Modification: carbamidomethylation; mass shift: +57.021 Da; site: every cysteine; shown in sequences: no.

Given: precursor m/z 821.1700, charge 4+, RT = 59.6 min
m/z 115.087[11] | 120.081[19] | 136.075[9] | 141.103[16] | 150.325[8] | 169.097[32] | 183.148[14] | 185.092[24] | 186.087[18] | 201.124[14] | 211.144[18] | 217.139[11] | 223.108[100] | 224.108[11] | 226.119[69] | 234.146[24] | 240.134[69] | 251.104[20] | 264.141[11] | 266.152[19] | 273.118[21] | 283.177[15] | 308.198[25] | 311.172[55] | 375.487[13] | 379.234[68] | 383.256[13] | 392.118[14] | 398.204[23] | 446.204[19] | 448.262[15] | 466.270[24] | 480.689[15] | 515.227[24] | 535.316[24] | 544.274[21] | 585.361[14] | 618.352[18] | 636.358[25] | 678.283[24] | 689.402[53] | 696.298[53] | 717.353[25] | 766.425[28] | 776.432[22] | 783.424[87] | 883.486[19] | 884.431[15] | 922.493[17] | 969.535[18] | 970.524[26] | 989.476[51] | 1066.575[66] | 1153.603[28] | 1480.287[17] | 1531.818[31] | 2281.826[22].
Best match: SYPQGYSLASGQ(deam)LSPAAAPPLASPSVFTSTLSK (moderate) or SYPQGYSLASGQLSPAAAPPLASPSVFTSTLSK via the M+1 peak (very weak)
Deamidation and a 13C precursor both add about 1 Da.
Precursor neutral mass: 3280.651 Da
Matched peaks for the first candidate:
  223.11 a2
  783.42 y7
  240.13 internal-PAA
  379.23 internal-APPL
  1066.58 y10
  311.17 internal-PAAA
  696.30 b6
  1531.82 y15
  766.43 y15^2+
  1153.60 y11
  308.20 internal-PPL
  636.36 y6
  678.28 b6-H2O
  234.15 y2
  515.23 b5-H2O
  535.32 y5
  466.27 internal-PPLAS
  251.10 b2
  446.20 internal-YPQG
  266.15 internal-APP
  120.08 imm(F)
  969.54 y9
  618.35 y6-H2O
  136.08 imm(Y)

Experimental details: Biological source: Homo sapiens. The peptide ions were fragmented by HCD.